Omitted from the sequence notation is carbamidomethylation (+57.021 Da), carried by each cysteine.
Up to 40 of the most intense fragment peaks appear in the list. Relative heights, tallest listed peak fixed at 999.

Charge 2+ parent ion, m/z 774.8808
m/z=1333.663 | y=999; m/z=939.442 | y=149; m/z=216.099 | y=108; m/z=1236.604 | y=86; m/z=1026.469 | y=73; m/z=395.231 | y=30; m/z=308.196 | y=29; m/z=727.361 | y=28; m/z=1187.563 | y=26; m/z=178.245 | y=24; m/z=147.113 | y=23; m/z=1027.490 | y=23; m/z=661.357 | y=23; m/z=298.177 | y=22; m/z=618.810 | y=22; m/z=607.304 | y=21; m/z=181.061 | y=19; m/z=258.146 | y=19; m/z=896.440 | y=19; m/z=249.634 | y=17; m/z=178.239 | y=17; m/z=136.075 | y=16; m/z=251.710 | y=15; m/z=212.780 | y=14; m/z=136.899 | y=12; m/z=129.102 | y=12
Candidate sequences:
1. SQPPLSPDTSTYQK (confidence 0.90)
Monoisotopic mass: 1547.7468 Da | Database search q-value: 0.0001 | Organism: Trichoplusia ni
Peak assignments: 147.113 = y1 | 727.361 = y6 | 939.442 = y8 | 1026.469 = y9 | 1236.604 = y11 | 618.810 = y11^2 | 1333.663 = y12 | 216.099 = b2 | 129.102 = y1-H2O | 258.146 = y2-NH3 | 298.177 = int(PLS) | 308.196 = int(PPL) | 395.231 = int(PPLS) | 136.075 = immonium Y

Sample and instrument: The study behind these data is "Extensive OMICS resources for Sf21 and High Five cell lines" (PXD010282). Species in the dataset: Spodoptera frugiperda and Trichoplusia ni. Recorded for this sample: strain: High Five; material: cells; extract: tryptic peptides, high pH reversed-phase prefractionated; method: MaxQuant Andromeda peak list, HCD FTMS. Protein digestion was performed with trypsin. Fragments with a clear isotope pattern were recalculated as singly charged ions.